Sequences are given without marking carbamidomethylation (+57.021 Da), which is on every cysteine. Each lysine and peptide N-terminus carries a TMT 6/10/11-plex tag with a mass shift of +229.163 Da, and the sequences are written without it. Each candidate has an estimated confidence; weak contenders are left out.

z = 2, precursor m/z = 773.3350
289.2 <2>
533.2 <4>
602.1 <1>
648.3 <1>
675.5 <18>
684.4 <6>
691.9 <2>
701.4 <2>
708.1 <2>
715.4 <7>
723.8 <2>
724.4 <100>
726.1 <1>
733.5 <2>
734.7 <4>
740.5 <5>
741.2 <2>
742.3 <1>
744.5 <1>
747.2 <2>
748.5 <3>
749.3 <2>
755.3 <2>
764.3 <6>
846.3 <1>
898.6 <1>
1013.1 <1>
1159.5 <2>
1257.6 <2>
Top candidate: SS(ph)ESVVDEDGGR
Conf.: outside chance
Other candidates: SSES(ph)VVDEDGGR, outside chance; S(ph)SESVVDEDGGR, outside chance
The peaks do not settle the modification site.
From protein: Microtubule-associated serine/threonine-protein kinase 3 (Mast3, Q3U214) | Protein positions: 156-167
Explained peaks (best match): 533.2: y5 | 701.4: b5-H3PO4 | 724.4: parent-H3PO4++ | 747.2: y7 | 764.3: parent-H2O++ | 1159.5: b9-H3PO4 | 1257.6: b9

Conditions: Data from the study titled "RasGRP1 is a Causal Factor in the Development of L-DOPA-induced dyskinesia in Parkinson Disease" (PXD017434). Derived from Mus musculus. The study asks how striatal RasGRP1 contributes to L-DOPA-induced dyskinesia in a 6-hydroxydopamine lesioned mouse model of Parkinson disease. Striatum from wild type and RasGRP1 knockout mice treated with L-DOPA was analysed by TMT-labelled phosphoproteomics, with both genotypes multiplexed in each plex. Striatum lysed in RIPA, acetone precipitated, reduced/alkylated, trypsin digested, TMT labelled and pooled; phosphopeptides enriched with Fe-NTA; nanoLC on PepMap C18 (240 min gradient), Orbitrap Fusion SPS-MS3. Protein cleavage by trypsin. Data were collected with CID fragmentation on Orbitrap Fusion. MS2 resolution: low (0.5 m/z tolerance).